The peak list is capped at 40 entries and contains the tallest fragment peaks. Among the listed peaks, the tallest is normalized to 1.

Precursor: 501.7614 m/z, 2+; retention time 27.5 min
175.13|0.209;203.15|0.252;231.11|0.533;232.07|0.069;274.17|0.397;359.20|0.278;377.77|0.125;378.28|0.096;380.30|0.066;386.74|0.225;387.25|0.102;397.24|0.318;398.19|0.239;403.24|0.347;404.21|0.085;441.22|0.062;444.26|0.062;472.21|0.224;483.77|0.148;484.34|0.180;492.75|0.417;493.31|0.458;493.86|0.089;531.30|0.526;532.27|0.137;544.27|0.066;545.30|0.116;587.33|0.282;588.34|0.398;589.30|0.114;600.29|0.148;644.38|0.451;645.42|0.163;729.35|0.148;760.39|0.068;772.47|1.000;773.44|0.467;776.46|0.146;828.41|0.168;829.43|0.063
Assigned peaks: 175.13: y1; 274.17: y2; 403.24: y3; 531.30: y4; 644.38: y5; 772.47: y6; 386.74: y6++; 231.11: b2; 359.20: b3; 472.21: b4; 600.29: b5; 729.35: b6; 828.41: b7; 377.77: y6-H2O++; 203.15: a2; 444.26: a4; 492.75: precursor-H2O++; 404.21: y3 iso1; 532.27: y4 iso1; 645.42: y5 iso1; 773.44: y6 iso1; 829.43: b7 iso1
Best candidate: TEQLQEVR
Certainty: high, 99%
PTMs: none | Formula: C41H71N13O16 | Theoretical neutral mass: 1001.5142 Da | Bonds covered: 6 of 7 | Protein match: Uncharacterized protein (AB1Y20_003584, A0AB34J7M4) | Location: 360-367 | Organism: Prymnesium parvum | Order taken from the database: T1-E2

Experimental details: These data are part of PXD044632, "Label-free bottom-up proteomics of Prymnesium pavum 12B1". This sample is of Prymnesium parvum origin. Recorded for this sample: strain: 12B1; material: lyophilized cell pellet; extract: tryptic peptides (urea/SDS lysate). Peptides were produced with trypsin as the protease. The measurements used Orbitrap Fusion as the mass spectrometer and CID for fragmentation. Fragment masses are of low resolution, good to about 0.5 m/z.